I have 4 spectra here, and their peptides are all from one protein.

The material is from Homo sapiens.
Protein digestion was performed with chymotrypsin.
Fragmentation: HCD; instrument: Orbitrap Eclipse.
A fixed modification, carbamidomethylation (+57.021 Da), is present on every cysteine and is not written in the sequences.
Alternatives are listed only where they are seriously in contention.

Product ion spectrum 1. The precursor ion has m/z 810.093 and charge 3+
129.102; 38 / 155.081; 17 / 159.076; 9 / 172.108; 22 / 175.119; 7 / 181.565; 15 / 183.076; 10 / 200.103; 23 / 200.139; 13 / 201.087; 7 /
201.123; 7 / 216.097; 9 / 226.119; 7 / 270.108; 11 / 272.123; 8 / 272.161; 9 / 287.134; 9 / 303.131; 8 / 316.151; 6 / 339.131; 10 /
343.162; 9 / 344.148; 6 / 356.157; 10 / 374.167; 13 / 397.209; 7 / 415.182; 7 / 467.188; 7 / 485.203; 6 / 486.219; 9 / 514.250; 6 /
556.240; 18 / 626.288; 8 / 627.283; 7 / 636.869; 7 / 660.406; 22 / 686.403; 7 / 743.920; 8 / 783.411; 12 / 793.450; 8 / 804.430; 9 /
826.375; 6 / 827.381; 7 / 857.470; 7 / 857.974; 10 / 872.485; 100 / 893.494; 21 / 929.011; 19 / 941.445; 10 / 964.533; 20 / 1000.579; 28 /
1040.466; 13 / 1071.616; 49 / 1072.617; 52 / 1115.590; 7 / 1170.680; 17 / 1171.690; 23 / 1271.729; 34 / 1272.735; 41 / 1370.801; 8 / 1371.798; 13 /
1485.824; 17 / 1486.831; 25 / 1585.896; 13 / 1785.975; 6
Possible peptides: {"QASSQAAAEVDVTVAKPDLTSALR": "near certain"}
Fragment annotation: y1 at 175.119; y6 at 660.406; y8 at 872.485; y9 at 1000.579; y10 at 1071.616; y11 at 1170.680; y12 at 1271.729; y13 at 1370.801; y14 at 1485.824; y16++ at 857.470; b2 at 200.103; b3 at 287.134; b4 at 374.167; b2-NH3 at 183.076; b3-NH3 at 270.108; b4-H2O at 356.157; b5-NH3 at 485.203; b6-NH3 at 556.240; b7-H2O at 626.288; b9-H2O at 826.375; b11-H2O at 1040.466; a2 at 172.108; internal AS at 159.076; internal AK at 200.139; internal AE at 201.087; internal VT at 201.123; internal SQ at 216.097; internal AAE at 272.123; internal TVA at 272.161; internal SSQ at 303.131; internal DVT at 316.151; internal AAAE at 343.162; internal AEVD at 415.182; internal PDLTS at 514.250; b9-H2O isotope at 827.381; y16++ isotope at 857.974; y10 isotope at 1072.617; y11 isotope at 1171.690; y12 isotope at 1272.735; y14 isotope at 1486.831

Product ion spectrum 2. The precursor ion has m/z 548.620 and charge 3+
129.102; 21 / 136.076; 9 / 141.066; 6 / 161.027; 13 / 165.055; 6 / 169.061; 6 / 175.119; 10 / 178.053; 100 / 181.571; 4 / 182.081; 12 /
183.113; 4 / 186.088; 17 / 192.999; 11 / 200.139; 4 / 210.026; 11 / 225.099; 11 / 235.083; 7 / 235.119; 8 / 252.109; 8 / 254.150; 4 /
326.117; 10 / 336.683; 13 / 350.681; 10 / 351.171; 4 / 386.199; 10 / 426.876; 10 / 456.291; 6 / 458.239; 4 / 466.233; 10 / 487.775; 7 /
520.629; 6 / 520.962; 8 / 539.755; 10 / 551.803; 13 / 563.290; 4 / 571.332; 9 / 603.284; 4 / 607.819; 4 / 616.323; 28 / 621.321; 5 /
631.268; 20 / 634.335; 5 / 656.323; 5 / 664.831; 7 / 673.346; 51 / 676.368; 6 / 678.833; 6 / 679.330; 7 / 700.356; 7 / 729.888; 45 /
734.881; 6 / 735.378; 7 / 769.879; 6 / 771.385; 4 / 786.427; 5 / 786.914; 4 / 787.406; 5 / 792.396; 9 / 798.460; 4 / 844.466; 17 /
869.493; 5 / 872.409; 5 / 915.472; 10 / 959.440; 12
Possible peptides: {"ANLNEQAARSTEAIR": "near certain"}
Fragment annotation: y1 at 175.119; y6 at 676.368; y9++ at 487.775; y10++ at 551.803; y11++ at 616.323; y12++ at 673.346; y13++ at 729.888; y14++ at 786.914; b2 at 186.088; b13++ at 678.833; b14++ at 735.378; y11-NH3++ at 607.819; y12-NH3++ at 664.831; b2-NH3 at 169.061; b13++ isotope at 679.330

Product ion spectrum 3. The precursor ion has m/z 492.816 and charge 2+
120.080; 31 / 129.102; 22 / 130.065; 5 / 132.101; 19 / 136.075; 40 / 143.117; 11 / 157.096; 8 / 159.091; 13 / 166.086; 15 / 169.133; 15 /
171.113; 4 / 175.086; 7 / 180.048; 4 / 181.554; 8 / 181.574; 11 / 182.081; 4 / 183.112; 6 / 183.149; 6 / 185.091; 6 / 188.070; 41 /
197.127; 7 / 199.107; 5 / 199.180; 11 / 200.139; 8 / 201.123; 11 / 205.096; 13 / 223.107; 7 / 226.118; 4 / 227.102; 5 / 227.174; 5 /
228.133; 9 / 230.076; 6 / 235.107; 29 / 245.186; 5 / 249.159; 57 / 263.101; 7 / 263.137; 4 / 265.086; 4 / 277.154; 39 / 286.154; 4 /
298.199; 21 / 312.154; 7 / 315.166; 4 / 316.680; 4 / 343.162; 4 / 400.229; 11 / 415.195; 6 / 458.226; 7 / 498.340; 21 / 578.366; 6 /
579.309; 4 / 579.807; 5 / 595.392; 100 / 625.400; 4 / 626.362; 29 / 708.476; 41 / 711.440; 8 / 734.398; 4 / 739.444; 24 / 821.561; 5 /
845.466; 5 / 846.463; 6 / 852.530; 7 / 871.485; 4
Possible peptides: {"YLLPPRIL": "near certain"}
Fragment annotation: y1 at 132.101; y2 at 245.186; y4 at 498.340; y5 at 595.392; y5++ at 298.199; y6 at 708.476; y7 at 821.561; b2 at 277.154; y2-H2O at 227.174; y5-NH3 at 578.366; a2 at 249.159; Imm-Y at 136.075

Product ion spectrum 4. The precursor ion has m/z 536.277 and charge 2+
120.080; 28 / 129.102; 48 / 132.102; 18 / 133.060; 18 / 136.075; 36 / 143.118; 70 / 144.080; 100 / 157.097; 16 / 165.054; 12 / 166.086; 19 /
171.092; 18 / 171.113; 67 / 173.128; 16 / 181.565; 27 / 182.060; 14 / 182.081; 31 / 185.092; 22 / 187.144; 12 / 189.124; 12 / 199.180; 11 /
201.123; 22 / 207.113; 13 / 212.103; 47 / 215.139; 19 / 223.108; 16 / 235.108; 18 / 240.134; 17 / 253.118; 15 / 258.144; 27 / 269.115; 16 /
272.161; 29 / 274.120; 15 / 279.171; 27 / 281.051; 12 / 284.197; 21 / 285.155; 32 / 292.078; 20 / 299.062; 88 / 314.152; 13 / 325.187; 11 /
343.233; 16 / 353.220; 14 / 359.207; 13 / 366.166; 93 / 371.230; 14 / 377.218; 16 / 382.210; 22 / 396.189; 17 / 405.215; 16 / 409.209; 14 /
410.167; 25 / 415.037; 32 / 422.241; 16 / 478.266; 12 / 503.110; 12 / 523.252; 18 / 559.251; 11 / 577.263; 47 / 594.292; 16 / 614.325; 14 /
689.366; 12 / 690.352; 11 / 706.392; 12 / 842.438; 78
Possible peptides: {"GLNPLPNPSY": "near certain"}
Fragment annotation: y1 at 182.081; y2 at 269.115; y3 at 366.166; y5 at 577.263; y6 at 690.352; b2 at 171.113; b3 at 285.155; b4 at 382.210; b7 at 706.392; y5-H2O at 559.251; b5-NH3 at 478.266; b7-NH3 at 689.366; a2 at 143.118; internal LNP at 325.187; internal PNPS at 396.189; internal NPLP at 422.241; Imm-Y at 136.075

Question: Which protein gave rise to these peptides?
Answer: Alpha-internexin (INA, Q16352).

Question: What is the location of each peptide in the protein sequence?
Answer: QASSQAAAEVDVTVAKPDLTSALR (243-266), ANLNEQAARSTEAIR (292-306), GLNPLPNPSY (416-425), YLLPPRIL (425-432).

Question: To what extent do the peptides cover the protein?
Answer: The protein has 499 residues and they cover 56 of them (11%).